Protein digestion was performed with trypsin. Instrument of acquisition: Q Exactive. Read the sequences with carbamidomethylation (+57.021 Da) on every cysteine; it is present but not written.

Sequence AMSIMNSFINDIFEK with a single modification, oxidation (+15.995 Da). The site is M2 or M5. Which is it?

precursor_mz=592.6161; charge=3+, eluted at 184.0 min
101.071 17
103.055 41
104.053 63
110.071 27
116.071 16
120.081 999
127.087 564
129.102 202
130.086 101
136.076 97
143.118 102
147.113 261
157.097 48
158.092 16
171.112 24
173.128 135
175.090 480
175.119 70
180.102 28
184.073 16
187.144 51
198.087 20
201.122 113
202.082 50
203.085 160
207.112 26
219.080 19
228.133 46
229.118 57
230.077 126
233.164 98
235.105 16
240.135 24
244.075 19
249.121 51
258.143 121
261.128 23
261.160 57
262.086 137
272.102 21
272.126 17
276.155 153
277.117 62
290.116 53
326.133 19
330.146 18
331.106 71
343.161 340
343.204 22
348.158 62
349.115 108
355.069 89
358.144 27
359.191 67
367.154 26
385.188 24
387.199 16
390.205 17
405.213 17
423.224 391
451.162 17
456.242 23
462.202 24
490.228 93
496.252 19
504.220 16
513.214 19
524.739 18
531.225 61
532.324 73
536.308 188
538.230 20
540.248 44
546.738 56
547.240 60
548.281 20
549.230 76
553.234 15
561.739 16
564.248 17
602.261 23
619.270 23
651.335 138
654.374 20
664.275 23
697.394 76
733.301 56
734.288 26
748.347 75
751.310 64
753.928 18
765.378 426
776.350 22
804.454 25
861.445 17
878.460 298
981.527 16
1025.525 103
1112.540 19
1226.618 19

ion(s): b2 at 203.085 and b3 at 290.116 | fits: M5 | does not fit: M2. The residue carrying it is M5: AMSIM[+15.9949]NSFINDIFEK.

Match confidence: 0.99
Annotation: 147.113: y1, 276.155: y2, 423.224: y3, 536.308: y4, 651.335: y5, 765.378: y6, 878.460: y7, 1025.525: y8, 203.085: b2, 290.116: b3, 664.275: b6, 751.310: b7, 129.102: y1-H2O, 130.086: y1-NH3, 258.143: y2-H2O, 405.213: y3-H2O, 748.347: y6-NH3, 385.188: b4-H2O, 733.301: b7-H2O, 734.288: b7-NH3, 175.090: a2, 173.128: int SI-CO, 184.073: int NS-H2O, 201.122: int SI, 202.082: int NS, 219.080: int MS, 228.133: int IN, 229.118: int DI, 230.077: int ND, 233.164: int FI-CO, 249.121: int FE-CO, 261.128: int IM[+15.9949], 261.160: int FI, 262.086: int M[+15.9949]N, 277.117: int FE, 330.146: int SIM[+15.9949]-H2O, 331.106: int M[+15.9949]NS-H2O, 343.161: int IND, 348.158: int SIM[+15.9949], 349.115: int M[+15.9949]NS, 390.205: int IFE, 456.242: int INDI, 462.202: int SIM[+15.9949]N, 490.228: int FIND, 104.053: immonium M, 120.081: immonium F